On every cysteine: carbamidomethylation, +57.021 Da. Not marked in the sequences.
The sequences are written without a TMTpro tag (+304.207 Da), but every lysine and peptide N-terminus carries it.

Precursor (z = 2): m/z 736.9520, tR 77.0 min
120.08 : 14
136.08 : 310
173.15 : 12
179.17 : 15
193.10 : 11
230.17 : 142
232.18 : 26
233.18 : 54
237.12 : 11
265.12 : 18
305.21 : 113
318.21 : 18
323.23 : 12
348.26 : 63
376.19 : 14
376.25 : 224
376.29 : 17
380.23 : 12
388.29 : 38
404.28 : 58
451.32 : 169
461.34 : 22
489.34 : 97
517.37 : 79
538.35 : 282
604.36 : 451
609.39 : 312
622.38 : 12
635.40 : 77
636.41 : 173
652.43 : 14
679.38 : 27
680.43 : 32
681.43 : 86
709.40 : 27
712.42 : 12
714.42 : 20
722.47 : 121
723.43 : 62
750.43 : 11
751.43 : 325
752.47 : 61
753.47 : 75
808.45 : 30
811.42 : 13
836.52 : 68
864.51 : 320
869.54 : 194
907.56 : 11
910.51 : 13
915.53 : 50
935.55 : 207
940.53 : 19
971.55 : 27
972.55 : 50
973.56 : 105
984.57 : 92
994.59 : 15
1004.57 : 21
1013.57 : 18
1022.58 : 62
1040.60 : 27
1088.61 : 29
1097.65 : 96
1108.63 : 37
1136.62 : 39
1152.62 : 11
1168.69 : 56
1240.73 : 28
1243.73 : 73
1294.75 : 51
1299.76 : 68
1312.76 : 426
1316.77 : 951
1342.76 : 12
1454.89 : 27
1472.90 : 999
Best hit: ALDFIASK
Certainty: 99%
PTMs: only the fixed ones; Elemental formula: C56[13C]14H115N11[15N]4O18; Intensity explained: 55%; Backbone bonds with an ion: 7 of 7; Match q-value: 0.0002; Measured neutral mass: 1471.889 Da; Residues whose order the peaks leave open: none
Annotation:
451.32: y1
538.35: y2
609.39: y3
722.47: y4
869.54: y5
984.57: y6
1097.65: y7
376.25: b1
489.34: b2
604.36: b3
751.43: b4
864.51: b5
935.55: b6
1022.58: b7
1004.57: b7-H2O
348.26: a1
461.34: a2
723.43: a4
836.52: a5
907.56: a6
994.59: a7
1472.90: p
376.19: int(LDF)
120.08: imm(F)
305.21: intact tag

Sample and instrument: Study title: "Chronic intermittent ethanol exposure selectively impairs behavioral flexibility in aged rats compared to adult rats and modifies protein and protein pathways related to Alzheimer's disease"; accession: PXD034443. Origin (species): Rattus norvegicus. The sample: material: hippocampus; time: young adult (8 weeks old at start); tmt mix: ethanol gavage and water gavage rats; fraction: 14. Digestion: trypsin. For these measurements the instrument was Q Exactive HF.